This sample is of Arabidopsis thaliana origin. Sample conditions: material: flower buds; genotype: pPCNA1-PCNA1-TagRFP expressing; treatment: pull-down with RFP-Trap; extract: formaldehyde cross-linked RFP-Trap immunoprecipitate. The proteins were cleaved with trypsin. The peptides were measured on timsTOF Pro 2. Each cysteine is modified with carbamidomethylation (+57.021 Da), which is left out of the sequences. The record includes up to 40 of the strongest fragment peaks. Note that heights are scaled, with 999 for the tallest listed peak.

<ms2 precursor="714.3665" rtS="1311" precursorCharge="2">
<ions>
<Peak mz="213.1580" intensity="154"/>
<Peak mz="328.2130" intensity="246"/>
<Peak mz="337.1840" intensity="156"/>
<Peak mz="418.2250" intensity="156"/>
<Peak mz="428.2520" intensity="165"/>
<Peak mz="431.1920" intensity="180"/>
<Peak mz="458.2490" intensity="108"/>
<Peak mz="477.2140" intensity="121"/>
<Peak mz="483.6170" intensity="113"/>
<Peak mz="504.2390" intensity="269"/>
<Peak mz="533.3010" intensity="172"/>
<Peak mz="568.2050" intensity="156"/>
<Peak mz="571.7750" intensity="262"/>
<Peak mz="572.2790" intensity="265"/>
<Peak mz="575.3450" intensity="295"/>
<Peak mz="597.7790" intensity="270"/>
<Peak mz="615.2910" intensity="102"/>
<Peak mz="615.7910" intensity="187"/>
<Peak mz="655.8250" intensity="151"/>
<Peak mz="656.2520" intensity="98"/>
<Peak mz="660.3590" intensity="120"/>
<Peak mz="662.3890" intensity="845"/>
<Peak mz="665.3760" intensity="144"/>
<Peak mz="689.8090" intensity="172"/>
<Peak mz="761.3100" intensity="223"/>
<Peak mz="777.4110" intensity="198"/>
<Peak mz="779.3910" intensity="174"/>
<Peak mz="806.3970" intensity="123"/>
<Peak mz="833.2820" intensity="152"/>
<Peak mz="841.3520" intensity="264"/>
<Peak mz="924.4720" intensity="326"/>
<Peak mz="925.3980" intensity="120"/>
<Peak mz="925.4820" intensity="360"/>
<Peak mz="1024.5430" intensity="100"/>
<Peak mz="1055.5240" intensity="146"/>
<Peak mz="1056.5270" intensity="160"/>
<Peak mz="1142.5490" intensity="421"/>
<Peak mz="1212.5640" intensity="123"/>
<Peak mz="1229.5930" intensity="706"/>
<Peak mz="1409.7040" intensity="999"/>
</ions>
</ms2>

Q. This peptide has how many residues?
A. A total of 13 residues.

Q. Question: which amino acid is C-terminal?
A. K (lysine).

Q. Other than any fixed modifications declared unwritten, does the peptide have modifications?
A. Yes, the peptide bears deamidation on N7.

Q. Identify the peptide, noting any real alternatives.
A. VVSSMFN[+0.9840]SVSNKK [98%]

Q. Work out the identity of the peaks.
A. 504.2390: b5, 571.7750: y10++, 572.2790: y10++ isotope, 575.3450: y5, 615.2910: y11++, 655.8250: y12-H2O++, 662.3890: y6, 777.4110: y7, 924.4720: y8, 925.4820: y8 isotope, 1055.5240: y9, 1056.5270: y9 isotope, 1142.5490: y10, 1212.5640: y11-NH3, 1229.5930: y11

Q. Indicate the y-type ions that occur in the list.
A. y5, y6, y7, y8, y9, y10 and y11.

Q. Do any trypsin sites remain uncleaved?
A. 1 skipped, after K12.

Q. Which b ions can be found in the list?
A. b5.

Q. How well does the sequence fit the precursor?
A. The theoretical m/z is 714.3636, which gives an error of +4.1 ppm.